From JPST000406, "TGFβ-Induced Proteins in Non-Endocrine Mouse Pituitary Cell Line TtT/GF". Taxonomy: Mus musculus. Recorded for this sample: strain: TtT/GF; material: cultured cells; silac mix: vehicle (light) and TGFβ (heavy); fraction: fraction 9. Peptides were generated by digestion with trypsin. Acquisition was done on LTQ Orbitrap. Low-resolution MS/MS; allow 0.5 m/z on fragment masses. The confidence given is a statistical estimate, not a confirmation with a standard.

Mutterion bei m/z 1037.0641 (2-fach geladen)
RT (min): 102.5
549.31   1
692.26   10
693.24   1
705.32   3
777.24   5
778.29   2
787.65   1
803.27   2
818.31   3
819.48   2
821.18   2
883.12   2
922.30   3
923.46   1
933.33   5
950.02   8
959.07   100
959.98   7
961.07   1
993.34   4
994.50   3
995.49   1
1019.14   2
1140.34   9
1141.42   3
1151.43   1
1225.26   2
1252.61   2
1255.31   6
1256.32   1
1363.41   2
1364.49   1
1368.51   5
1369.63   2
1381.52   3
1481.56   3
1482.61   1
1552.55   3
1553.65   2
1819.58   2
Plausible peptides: {"HLNSQQLTAFQLLFAWR": 0.90}
Modified residues: none; Calculated monoisotopic mass: 2072.0956 Da; Error: +8.7 ppm; Explained intensity: 72%; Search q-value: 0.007; Measured neutral mass: 2072.114 Da
Annotated peaks:
m/z 692.26: y5
m/z 933.33: y7
m/z 821.18: b7
m/z 922.30: b8
m/z 993.34: b9
m/z 1140.34: b10
m/z 1381.52: b12
m/z 950.02: b16^2
m/z 959.07: y16-18^2
m/z 803.27: b7-18
m/z 1363.41: b12-18
m/z 693.24: y5+i
m/z 923.46: b8+i
m/z 994.50: b9+i
m/z 1141.42: b10+i